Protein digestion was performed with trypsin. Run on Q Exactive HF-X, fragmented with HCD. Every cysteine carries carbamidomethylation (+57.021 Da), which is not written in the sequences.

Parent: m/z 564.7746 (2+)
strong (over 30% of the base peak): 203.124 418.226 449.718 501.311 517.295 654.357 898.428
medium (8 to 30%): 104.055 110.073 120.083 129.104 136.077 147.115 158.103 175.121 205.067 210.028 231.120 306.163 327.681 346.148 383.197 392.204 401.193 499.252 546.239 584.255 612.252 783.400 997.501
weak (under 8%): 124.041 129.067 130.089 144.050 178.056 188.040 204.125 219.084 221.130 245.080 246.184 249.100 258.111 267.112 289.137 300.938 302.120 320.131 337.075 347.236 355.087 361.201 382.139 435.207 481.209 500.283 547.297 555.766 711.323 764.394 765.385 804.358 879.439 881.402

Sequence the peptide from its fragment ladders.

Since the precursor at m/z 564.7746 has charge 2+, its neutral mass is 1127.535 Da.

y ladder (C-terminus first), start = water + proton (19.018):
y1 175.121: +156.103 = R
y2 361.201: +186.080 = W
y3 418.226: +57.025 = G
y4 517.295: +99.069 = V
y5 654.357: +137.062 = H
y6 783.400: +129.043 = E
y7 898.428: +115.028 = D
y8 997.501: +99.073 = V
MH+ - last y ion: 131.04 = M

Here is the b series, read from the N-terminus and starting from a proton (1.007):
b2 231.120: +230.113 = a gap that fits M + V (order open)
b3 346.148: +115.028 = D
b5 612.252: +266.104 = a gap that fits E + H (order open)
b6 711.323: +99.071 = V
What remains between the final b ion and the whole peptide (MH+, less water)? 399.21 = a stretch that the mass alone does not identify

Match: MVDEHVGWR, calculated mass 1127.518 Da.

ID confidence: confident
Explained peaks:
M immonium 104.055
H immonium 110.073
y1+ 175.121
a2+ 203.124
a2+ M+1 204.125
b2+ 231.120
internal DE 245.080
internal EH-H2O 249.100
internal EH 267.112
y5++ 327.681
b3+ 346.148
y2+ 361.201
internal DEH 382.139
y6-H2O++ 383.197
y6++ 392.204
y3+ 418.226
y7++ 449.718
internal VDEH 481.209
y8++ 499.252
y4+ 517.295
precursor-H2O++ 555.766
a5+ 584.255
b5+ 612.252
y5+ 654.357
b6+ 711.323
y6-H2O+ 765.385
y6+ 783.400
y7-NH3+ 881.402
y7+ 898.428
y8+ 997.501